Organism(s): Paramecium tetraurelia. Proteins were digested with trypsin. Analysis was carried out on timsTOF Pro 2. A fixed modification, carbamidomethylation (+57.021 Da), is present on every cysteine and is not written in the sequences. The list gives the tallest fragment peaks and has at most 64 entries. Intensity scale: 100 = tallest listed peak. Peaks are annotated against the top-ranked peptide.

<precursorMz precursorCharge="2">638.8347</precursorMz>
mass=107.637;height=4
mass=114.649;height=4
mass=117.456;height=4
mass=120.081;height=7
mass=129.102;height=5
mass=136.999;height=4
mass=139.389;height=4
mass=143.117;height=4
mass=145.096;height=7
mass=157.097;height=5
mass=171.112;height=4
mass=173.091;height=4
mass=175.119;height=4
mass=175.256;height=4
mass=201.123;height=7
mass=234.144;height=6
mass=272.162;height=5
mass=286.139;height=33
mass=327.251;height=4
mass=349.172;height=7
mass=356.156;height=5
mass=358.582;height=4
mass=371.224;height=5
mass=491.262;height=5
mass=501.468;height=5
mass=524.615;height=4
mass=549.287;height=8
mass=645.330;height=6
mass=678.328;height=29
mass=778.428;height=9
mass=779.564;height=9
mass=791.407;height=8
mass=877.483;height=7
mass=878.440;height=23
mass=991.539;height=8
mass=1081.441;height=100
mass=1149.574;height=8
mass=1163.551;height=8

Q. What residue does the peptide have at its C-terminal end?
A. Residue: lysine (K).

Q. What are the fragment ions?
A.
ion	m/z
b3	286.14
y6	678.33
y8	878.44
y7	791.41
y5	549.29
y9	991.54
y3	349.17
y2	234.14
y1-H2O	129.10
a2	143.12
b2	171.11

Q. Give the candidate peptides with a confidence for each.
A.
1. LGDLSIESIDSK [99%]

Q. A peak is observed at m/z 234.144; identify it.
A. mz=234.144; ion=y2; description=the last 2 residues (SK), charge 1+